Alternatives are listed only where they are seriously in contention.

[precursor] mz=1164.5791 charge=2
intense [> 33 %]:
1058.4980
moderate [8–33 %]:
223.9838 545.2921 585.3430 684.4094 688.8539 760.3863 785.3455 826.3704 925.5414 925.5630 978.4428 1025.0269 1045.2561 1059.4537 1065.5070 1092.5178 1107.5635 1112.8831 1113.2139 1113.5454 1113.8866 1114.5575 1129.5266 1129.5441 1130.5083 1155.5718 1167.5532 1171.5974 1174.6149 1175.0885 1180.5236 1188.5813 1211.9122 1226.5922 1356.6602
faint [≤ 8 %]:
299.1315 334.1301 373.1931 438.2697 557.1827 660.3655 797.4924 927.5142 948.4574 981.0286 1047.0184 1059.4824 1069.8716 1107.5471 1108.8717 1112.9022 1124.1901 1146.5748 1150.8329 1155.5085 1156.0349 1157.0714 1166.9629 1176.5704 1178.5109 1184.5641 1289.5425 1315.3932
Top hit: VIPQFVIQGGC[Carbamidomethyl]PN[Deamidated]GTGTGGPGWK (prob. 60%)
Observed mass: 2327.144 Da
Fragment annotation: 373.1931 is y3-NH3, 438.2697 is b4, 585.3430 is b5, 684.4094 is b6, 797.4924 is b7, 925.5414 is b8, 1058.4980 is y21^2+, 1129.5266 is y12, 1155.5718 is p-H2O^2+, 1289.5425 is y13

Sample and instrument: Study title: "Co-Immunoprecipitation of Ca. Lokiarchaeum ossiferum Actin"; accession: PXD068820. The origin of the sample is Candidatus Lokiarchaeum ossiferum. Conditions of this sample: material: formaldehyde-crosslinked cell lysate; treatment: anti-Lokiactin antibody pull-down; extract: immunoprecipitation, on-bead digest. The peptides come from proteins digested with trypsin. Spectra were acquired on timsTOF HT.